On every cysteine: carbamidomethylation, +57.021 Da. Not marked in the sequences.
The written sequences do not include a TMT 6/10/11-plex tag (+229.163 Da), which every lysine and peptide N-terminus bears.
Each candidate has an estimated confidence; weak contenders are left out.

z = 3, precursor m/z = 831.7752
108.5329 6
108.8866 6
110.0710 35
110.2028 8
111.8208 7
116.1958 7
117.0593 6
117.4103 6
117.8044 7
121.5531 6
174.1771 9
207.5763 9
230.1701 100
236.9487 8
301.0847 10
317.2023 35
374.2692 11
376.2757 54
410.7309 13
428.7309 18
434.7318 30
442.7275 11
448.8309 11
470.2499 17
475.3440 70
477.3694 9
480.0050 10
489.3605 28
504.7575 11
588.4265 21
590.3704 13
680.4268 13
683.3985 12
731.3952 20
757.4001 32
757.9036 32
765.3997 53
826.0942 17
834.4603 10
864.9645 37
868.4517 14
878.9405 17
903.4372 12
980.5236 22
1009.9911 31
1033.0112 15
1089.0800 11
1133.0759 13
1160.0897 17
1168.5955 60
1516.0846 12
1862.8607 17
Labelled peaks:
376.28,y1
475.34,y2
590.37,y3
980.52,y6
864.96,y10++
317.20,b1
765.40,b5
757.40,b9++
878.94,b11++
1009.99,b13++
834.46,y5-NH3
826.09,p-NH3+++
230.17,tag ion
757.90,b9++ isotope
Best candidate: SIYGDKFEDENFDVK, very strong
Molecular formula: C105[13C]12H176N21[15N]3O35
Calculated monoisotopic mass: 2492.3044 Da
Backbone bonds with an ion: 7 of 14
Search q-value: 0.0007
Precursor neutral mass: 2492.304 Da
Stretches of unproven order: I2-D5, K6-D9, E10-N11

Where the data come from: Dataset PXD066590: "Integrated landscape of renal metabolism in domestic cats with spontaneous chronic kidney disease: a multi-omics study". The sample analysed here came from Felis catus. Sample conditions: material: kidney medulla. Protease used: trypsin. Recorded on Orbitrap Fusion Lumos.